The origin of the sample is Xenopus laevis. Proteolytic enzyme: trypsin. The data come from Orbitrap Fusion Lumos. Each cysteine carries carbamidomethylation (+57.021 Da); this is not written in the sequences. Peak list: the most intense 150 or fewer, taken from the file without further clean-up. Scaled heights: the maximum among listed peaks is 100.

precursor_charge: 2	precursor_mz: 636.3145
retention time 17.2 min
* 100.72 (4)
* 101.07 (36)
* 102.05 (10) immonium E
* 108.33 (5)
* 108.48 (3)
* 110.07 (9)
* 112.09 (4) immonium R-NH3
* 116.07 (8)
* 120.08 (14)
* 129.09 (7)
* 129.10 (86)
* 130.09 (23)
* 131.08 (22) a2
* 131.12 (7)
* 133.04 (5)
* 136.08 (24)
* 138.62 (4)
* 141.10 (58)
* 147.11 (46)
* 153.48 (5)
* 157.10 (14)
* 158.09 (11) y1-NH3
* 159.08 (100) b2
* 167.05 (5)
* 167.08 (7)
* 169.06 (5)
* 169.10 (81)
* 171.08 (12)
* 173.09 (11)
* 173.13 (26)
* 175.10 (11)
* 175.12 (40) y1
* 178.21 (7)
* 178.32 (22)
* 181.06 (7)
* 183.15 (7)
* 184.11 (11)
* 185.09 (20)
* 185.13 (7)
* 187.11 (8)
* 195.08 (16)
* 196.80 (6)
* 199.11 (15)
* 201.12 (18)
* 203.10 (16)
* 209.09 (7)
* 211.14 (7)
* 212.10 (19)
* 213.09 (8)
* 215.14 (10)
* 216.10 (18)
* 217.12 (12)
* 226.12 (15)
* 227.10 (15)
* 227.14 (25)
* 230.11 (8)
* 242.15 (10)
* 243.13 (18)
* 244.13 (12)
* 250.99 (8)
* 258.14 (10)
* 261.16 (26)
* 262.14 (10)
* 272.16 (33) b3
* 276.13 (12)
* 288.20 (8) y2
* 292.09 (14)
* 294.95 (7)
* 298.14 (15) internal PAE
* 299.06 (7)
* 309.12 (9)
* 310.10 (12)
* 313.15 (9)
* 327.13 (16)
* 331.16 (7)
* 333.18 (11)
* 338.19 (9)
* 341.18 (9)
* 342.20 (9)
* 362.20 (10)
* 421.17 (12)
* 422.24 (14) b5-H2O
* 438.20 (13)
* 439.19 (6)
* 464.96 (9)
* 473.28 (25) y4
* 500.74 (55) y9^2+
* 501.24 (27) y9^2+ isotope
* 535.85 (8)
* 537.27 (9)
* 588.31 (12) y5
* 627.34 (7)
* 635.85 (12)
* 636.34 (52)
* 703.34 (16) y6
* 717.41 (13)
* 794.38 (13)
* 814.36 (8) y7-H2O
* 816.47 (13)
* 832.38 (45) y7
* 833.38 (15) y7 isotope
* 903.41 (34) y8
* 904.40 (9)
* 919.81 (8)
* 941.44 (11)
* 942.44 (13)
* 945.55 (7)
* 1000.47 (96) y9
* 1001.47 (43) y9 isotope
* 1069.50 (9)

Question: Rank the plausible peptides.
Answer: SALPAEDDNAIR, 99%

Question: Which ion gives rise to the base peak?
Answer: Ion b2 is the peak at m/z 159.08: the first 2 residues (SA), charge 1+.

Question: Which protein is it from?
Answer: Nuclear pore complex protein (nup107.S, A0A8J0UTW4), residues 816 to 827 (shared; other genes: 1).